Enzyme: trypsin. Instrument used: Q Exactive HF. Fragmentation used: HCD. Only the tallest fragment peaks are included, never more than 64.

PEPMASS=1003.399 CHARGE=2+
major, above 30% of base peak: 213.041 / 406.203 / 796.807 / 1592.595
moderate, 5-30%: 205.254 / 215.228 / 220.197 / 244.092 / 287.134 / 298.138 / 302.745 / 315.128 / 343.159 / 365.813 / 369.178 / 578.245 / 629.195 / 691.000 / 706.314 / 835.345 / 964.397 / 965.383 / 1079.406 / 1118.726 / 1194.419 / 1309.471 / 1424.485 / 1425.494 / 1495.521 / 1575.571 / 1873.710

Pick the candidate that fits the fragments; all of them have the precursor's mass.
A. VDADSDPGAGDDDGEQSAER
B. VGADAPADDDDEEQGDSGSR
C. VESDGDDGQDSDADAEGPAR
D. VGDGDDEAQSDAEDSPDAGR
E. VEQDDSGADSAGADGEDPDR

Candidate B, VGADAPADDDDEEQGDSGSR. Matching the b and y ions to the spectrum gives 0 for A, 12 for B, 0 for C, 0 for D and 0 for E.

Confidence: high, 99%
Identified fragments: 244.09 = internal-GAD, 315.13 = internal-EQG, 343.16 = b4, 406.20 = y4, 578.25 = y6, 706.31 = y7, 796.81 = y15++, 835.35 = y8, 964.40 = y9, 1079.41 = y10, 1309.47 = y12, 1424.49 = y13, 1425.49 = y13 iso1, 1495.52 = y14, 1575.57 = y15-NH3, 1592.60 = y15